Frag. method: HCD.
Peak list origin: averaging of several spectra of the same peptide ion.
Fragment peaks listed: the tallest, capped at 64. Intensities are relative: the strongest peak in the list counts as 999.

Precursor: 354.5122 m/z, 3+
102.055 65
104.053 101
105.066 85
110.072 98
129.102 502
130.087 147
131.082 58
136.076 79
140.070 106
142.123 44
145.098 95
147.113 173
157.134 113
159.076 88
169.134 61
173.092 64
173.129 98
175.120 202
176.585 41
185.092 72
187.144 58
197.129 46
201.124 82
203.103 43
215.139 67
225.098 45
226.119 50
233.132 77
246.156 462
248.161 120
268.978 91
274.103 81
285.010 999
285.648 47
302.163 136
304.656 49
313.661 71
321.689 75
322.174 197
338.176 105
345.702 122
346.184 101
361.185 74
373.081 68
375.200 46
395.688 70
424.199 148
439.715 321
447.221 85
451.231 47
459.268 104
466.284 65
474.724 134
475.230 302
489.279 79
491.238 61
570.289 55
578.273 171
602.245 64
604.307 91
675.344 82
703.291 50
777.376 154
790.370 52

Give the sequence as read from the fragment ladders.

At charge 3+, a precursor m/z of 354.5122 gives a neutral mass of 1060.515 Da.

y series, C-terminal residue first, counted from water plus a proton (19.018):
y1 175.120: +156.102 = R
y2 246.156: +71.036 = A
y3 361.185: +115.029 = D
y4 489.279: +128.094 = K
y5 604.307: +115.028 = D
y6 675.344: +71.037 = A
y7 790.370: +115.026 = D
Final y -> MH+: 271.15 = a stretch that the mass alone does not identify

The steps fix [271.15 Da]DADKDAR, where a mass stands for residues that they leave open.

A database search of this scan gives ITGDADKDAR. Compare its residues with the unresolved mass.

ITG accounts for the 271.15 gap (calc. 271.153).
Whole peptide: calculated 1060.515 Da, measured 1060.515.

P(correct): 99%
Explained peaks:
  246.156 y2
  175.120 y1
  424.199 y8(2+)
  474.724 y9(2+)
  338.176 y6(2+)
  604.307 y5
  675.344 y6
  274.103 int TGD
  489.279 y4
  361.185 y3
  395.688 y7(2+)
  215.139 b2
  187.144 a2
  790.370 y7
  197.129 b2-18